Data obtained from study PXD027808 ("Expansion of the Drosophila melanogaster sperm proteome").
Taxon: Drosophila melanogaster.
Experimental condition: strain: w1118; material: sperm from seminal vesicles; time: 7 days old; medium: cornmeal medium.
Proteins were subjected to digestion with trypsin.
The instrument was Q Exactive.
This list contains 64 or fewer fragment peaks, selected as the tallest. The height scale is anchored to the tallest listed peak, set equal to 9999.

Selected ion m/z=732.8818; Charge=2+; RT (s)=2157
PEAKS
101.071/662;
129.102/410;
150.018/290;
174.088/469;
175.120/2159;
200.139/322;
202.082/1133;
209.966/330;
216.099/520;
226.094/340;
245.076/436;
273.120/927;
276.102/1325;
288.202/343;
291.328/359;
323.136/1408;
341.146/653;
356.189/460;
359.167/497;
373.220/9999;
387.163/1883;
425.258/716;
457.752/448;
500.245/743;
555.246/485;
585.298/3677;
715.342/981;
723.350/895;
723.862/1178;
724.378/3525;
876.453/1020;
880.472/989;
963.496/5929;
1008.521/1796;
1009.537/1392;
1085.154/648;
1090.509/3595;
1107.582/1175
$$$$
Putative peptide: QTQVQNNNLHIR
Posterior probability: 90%
Theoretical neutral mass: 1463.7593 Da
Matched intensity: 30%
Bond coverage: 6 of 11
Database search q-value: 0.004
From protein: Accessory gland protein Acp36DE (Acp36DE, Q9V3R1)
Organism: Drosophila melanogaster
Matched peaks:
101.071: a1
175.120: y1
288.202: y2
341.146: b3-NH3
356.189: internal QVQ
425.258: y3
585.298: b5
724.378: prec-NH3 2+
880.472: y7
1008.521: y8
1107.582: y9
Probable second peptide in the scan: NSANISYKPDPTR (2+, m/z 731.87): b2 202.082, b3 273.120, y3 373.220, b4 387.163, b5 500.245, y7 876.453, b10 1090.509